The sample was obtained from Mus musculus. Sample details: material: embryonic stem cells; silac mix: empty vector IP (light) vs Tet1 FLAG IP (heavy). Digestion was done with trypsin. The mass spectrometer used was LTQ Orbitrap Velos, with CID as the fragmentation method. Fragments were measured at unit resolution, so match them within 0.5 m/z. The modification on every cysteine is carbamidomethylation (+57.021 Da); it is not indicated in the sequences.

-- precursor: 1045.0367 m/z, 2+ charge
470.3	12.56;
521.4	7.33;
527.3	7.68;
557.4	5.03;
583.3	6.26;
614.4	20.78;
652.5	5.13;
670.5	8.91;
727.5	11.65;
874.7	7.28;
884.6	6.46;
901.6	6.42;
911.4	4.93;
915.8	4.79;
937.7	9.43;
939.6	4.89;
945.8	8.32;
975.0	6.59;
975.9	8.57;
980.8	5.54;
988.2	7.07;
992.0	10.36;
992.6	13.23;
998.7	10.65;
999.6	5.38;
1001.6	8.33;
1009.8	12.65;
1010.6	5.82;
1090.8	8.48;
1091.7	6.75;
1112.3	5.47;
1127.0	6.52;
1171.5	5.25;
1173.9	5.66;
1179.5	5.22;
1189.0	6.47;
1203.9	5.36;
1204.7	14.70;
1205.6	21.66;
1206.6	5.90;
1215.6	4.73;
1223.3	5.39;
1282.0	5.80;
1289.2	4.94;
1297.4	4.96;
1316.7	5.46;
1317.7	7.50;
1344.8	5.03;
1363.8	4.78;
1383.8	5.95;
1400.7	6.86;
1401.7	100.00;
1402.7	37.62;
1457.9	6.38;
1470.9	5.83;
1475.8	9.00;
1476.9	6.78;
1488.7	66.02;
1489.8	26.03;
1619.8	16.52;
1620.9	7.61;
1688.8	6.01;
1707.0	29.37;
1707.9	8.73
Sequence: VVALSMSPVDDTFISGSLDK(+8)
Est. probability: 99%
Formula: C85[13C]6H149N19[15N]2O32S; Theoretical neutral mass: 2088.0540 Da; Cleavages seen: 9 of 19; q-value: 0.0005; Species: Mus musculus; Observed mass: 2088.059 Da
Assigned peaks: 527.3: y5 | 614.4: y6 | 727.5: y7 | 1090.8: y10 | 1205.6: y11 | 1401.7: y13 | 1488.7: y14 | 945.8: y18++ | 884.6: b9 | 1215.6: b12 | 1475.8: b14 | 1383.8: y13-H2O | 1470.9: y14-H2O | 583.3: b6-H2O | 670.5: b7-H2O | 1344.8: b13-H2O | 1457.9: b14-H2O | 470.3: y4 or b5 | 1619.8: y15 or b16 | 1707.0: y16 or b17 | 1091.7: y10 iso1 | 1206.6: y11 iso1 | 1402.7: y13 iso1 | 1476.9: b14 iso1 | 1489.8: y14 iso1